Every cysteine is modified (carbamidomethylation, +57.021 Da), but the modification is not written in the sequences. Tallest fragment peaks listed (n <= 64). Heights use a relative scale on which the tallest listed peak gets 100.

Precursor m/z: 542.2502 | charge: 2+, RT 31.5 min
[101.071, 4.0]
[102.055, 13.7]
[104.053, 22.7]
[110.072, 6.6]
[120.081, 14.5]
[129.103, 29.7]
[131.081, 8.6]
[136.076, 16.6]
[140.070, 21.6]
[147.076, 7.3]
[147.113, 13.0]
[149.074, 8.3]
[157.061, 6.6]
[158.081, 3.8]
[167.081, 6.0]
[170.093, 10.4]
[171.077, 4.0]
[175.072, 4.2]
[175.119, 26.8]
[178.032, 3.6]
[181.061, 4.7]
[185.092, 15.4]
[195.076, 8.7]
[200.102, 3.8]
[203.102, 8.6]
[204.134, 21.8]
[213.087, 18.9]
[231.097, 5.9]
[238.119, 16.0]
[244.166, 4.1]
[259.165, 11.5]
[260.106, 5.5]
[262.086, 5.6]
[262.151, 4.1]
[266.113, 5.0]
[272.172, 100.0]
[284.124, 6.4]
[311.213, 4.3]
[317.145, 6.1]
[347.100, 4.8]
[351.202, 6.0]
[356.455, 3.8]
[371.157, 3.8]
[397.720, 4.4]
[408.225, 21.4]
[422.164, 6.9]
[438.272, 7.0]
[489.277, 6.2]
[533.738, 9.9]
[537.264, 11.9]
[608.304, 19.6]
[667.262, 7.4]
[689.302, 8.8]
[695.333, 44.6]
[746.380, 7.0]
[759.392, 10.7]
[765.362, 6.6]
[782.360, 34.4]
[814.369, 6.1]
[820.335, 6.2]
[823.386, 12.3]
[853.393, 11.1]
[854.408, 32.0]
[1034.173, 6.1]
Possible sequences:
- ETASSAEGFGK | 99%
Modifications: none; Elemental formula: C45H70N12O19; Precursor mass error: -2.0 ppm; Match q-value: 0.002; Observed mass: 1082.486 Da; Termini: one end was not made by the enzyme; Stretches of unproven order: E1-T2
What each peak is: a1 102.06, imm. F 120.08, y1-H2O 129.10, y1 147.11, a2 203.10, y2 204.13, b2-H2O 213.09, b2 231.10, b3-H2O 284.12, int(ASSA) 317.15, y3 351.20, b4-H2O 371.16, y4 408.23, prec-NH3^2+ 533.74, y5 537.26, y6 608.30, y7 695.33, y8 782.36, y9 853.39

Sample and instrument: The sample under study is from Drosophila melanogaster. Sample conditions: strain: w1118; material: sperm from seminal vesicles; time: 7 days old; medium: cornmeal medium. Protease used: trypsin. MS instrument: Q Exactive.